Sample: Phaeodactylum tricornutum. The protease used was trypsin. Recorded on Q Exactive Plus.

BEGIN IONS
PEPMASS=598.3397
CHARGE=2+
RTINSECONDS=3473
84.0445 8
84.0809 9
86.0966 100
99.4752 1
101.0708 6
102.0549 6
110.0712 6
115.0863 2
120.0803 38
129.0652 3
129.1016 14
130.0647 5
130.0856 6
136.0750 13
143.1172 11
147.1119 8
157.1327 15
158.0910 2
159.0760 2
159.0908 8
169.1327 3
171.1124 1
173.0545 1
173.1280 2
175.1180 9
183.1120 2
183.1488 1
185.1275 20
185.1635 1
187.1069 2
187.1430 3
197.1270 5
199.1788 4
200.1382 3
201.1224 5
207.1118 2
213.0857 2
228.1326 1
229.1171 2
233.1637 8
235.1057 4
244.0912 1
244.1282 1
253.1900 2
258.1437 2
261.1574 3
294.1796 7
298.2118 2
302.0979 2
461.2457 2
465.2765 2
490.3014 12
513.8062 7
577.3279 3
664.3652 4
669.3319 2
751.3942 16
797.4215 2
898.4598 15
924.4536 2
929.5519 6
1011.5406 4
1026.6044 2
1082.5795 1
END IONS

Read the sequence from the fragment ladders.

Precursor at m/z 598.3397 and 2+, hence neutral mass 1194.665 Da.

y ions, from the C-terminus, starting at water plus a proton (19.018):
y1 147.1119: +128.0941 = K
y2 294.1796: +147.0677 = F
y4 490.3014: +196.1218 = a gap that may be P + V (this step gives no order)
y5 577.3279: +87.0265 = S
y6 664.3652: +87.0373 = S
y7 751.3942: +87.0290 = S
y8 898.4598: +147.0656 = F
y9 1011.5406: +113.0808 = L/I
y10 1082.5795: +71.0389 = A
What is left from the last y ion to MH+: 113.09 = L/I

Stepping through the b ions from the N-terminus, beginning from a proton (1.007):
b2 185.1275: +184.1202 = a gap that may be A + L/I (this step gives no order)
b3 298.2118: +113.0843 = L/I

What the steps support is LALFSSS[196.1218 Da]FK; they leave the rest open. I and L are not distinguished.

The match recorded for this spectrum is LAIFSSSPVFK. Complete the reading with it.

PV accounts for the 196.1218 gap (calc. 196.121).
Peptide mass: 1194.665 Da (calculated).

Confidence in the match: high
Interpreted peaks: 147.11 -> y1 | 294.18 -> y2 | 490.30 -> y4 | 577.33 -> y5 | 664.37 -> y6 | 751.39 -> y7 | 898.46 -> y8 | 1011.54 -> y9 | 1082.58 -> y10 | 185.13 -> b2 | 298.21 -> b3 | 129.10 -> y1-H2O | 130.09 -> y1-NH3 | 157.13 -> a2 | 169.13 -> int PV-CO | 197.13 -> int PV | 207.11 -> int FS-CO | 233.16 -> int IF-CO | 235.11 -> int FS | 261.16 -> int IF | 84.08 -> immonium K-NH3 | 86.10 -> immonium L/I | 120.08 -> immonium F